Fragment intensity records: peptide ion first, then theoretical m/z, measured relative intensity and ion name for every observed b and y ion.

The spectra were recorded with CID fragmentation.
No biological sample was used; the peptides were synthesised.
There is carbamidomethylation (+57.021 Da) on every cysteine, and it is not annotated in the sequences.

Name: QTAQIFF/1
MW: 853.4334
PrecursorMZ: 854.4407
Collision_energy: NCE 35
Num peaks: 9
301.151 14 b3
313.155 7 y2
426.239 3 y3
429.209 24 b4
542.293 88 b5
554.297 10 y4
625.334 10 y5
689.362 100 b6
726.382 7 y6

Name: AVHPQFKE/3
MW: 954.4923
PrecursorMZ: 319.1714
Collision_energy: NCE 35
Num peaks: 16
138.581 2 y2++
148.060 7 y1
171.113 9 b2
212.116 4 y3++
267.145 4 b5++
276.155 8 y2
308.172 50 b3
324.671 64 y5++
393.201 100 y6++
404.727 2 b7++
405.224 2 b4
423.224 13 y3
442.735 95 y7++
533.283 2 b5
551.282 3 y4
648.335 6 y5

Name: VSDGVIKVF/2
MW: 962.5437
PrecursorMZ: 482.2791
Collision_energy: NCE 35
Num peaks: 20
166.086 39 y1
187.108 25 b2
265.155 30 y2
302.135 11 b3
303.205 4 y5++
350.205 6 b7++
359.156 15 b4
389.229 6 y7++
393.250 46 y3
399.740 45 b8++
432.745 17 y8++
458.225 54 b5
506.334 100 y4
571.309 26 b6
605.402 17 y5
662.424 25 y6
699.404 35 b7
777.451 78 y7
798.472 62 b8
864.483 22 y8

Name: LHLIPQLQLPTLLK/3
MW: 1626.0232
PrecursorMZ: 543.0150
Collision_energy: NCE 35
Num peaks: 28
260.197 3 y2
286.194 6 y5++
342.736 7 y6++
351.719 15 b6++
364.234 3 b3
373.281 1 y3
406.766 17 y7++
408.261 50 b7++
463.308 23 y8++
472.290 54 b8++
474.329 2 y4
477.318 27 b4
528.832 100 b9++
571.381 64 y5
574.371 1 b5
575.863 32 y10++
577.358 2 b10++
627.882 1 b11++
632.405 1 y11++
684.465 50 y6
688.947 2 y12++
702.430 27 b6
740.966 12 b13++
812.524 31 y7
815.514 8 b7
925.608 9 y8
943.572 8 b8
1056.656 2 b9

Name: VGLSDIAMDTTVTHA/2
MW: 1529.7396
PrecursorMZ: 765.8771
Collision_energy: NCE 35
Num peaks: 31
227.114 3 y2
270.181 4 b3
328.162 7 y3
357.213 4 b4
372.680 5 y7++
427.230 11 y4
438.200 2 y8++
472.240 17 b5
473.719 1 y9++
528.278 9 y5
530.261 2 y10++
585.324 20 b6
587.774 3 y11++
629.325 32 y6
631.290 9 y12++
656.361 20 b7
687.832 25 y13++
716.343 20 y14++
721.353 22 b14++
744.352 61 y7
787.402 13 b8
875.393 62 y8
902.429 12 b9
946.430 100 y9
1003.477 9 b10
1059.514 25 y10
1104.524 5 b11
1174.541 19 y11
1261.573 22 y12
1304.640 4 b13
1374.657 6 y13

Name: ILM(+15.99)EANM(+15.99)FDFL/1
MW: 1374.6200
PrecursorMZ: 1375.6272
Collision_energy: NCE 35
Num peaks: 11
574.291 2 b5
688.333 5 b6
802.344 10 y6
835.369 11 b7
873.381 7 y7
982.437 13 b8
1002.424 4 y8
1097.464 44 b9
1149.459 11 y9
1244.533 100 b10
1262.543 4 y10

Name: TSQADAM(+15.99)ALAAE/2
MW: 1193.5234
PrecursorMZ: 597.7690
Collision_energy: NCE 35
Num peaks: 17
219.098 34 y2
290.135 36 y3
317.146 2 b3
388.183 8 b4
403.219 18 y4
474.256 43 y5
503.210 20 b5
574.247 25 b6
621.291 23 y6
692.328 21 y7
721.282 31 b7
792.319 20 b8
807.355 11 y8
878.392 7 y9
905.403 100 b9
976.440 92 b10
1047.478 66 b11

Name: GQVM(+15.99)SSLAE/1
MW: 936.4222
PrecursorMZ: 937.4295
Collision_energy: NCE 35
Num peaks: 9
432.191 11 b4
506.246 6 y5
519.223 4 b5
606.255 9 b6
653.281 12 y6
719.339 62 b7
752.349 3 y7
790.376 100 b8
880.408 2 y8

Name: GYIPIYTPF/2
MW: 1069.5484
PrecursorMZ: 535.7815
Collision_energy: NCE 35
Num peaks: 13
166.086 7 y1
221.092 6 b2
263.139 14 y2
334.176 20 b3
364.187 91 y3
431.229 9 b4
527.250 36 y4
544.313 6 b5
640.334 5 y5
707.376 100 b6
737.387 39 y6
808.424 7 b7
905.477 7 b8

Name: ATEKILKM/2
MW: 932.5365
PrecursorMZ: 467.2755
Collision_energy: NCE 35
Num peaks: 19
150.058 33 y1
173.092 12 b2
215.618 5 b4++
252.664 7 y4++
278.153 19 y2
302.135 3 b3
328.703 2 b6++
381.233 14 y6++
391.237 18 y3
392.750 48 b7++
430.230 10 b4
431.757 49 y7++
504.321 12 y4
543.314 20 b5
632.416 17 y5
656.398 69 b6
761.459 21 y6
784.493 100 b7
862.507 1 y7